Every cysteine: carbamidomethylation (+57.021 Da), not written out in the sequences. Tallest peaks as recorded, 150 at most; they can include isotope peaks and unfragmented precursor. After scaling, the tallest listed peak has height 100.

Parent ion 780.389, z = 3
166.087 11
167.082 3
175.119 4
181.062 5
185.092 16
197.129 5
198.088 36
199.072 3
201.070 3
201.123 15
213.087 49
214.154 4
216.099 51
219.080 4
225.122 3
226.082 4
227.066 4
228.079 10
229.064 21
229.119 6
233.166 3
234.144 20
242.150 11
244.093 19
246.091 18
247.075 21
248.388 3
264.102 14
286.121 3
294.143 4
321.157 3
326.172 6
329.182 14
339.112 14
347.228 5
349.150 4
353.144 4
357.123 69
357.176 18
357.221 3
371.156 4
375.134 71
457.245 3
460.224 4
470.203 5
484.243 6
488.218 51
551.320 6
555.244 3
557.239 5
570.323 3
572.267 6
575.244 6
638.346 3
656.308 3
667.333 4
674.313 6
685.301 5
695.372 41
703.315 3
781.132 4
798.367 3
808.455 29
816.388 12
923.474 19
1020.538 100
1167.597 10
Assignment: (+27.99)-MSQISQIQDLFPDLGSGFISK
Assignment confidence: fairly confident
Next best: none close
Mods: formylation on the N-terminus | Elemental formula: C104H163N25O34S | Share of listed intensity explained: 82% | Backbone bonds with an ion: 15 of 20 | Source protein: CUE domain-containing protein (SMACR_05896, A0A8S8ZTY3) | Taxon: Sordaria macrospora | Order not fixed by the main ion series: M1-S2, Q8-L10, G17-F18, S20-K21
Assigned peaks:
m/z 1020.538: y10
m/z 375.134: b3
m/z 357.123: b3-H2O
m/z 488.218: b4
m/z 216.099: SQ internal
m/z 213.087: PD internal
m/z 695.372: y7
m/z 198.088: SQ-H2O internal
m/z 808.455: y8
m/z 229.064: b2-H2O
m/z 247.075: b2
m/z 234.144: y2
m/z 244.093: QD internal
m/z 923.474: y9
m/z 357.176: IQD internal
m/z 185.092: PD-CO internal
m/z 201.123: IS internal
m/z 329.182: SQI internal
m/z 816.388: b7
m/z 242.150: QI internal
m/z 1167.597: y11
m/z 551.320: y5
m/z 229.119: DL internal
m/z 575.244: b5
m/z 326.172: PDL internal
m/z 347.228: y3
m/z 557.239: b5-H2O
m/z 685.301: b6-H2O
m/z 470.203: b4-H2O
m/z 219.080: a2
m/z 460.224: a4
m/z 214.154: QI-CO internal
m/z 349.150: GSGF internal
m/z 798.367: b7-H2O
m/z 638.346: y6
m/z 703.315: b6

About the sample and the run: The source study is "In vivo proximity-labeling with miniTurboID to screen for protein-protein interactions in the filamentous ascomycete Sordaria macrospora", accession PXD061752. This one is from Sordaria macrospora. Sample details: material: mycelium, biotin affinity-enriched proteins; medium: Biomalt maize medium. The digestion used trypsin. Recorded on Q Exactive HF. Where isotope peaks gave a fragment's charge, it was converted to its singly charged m/z.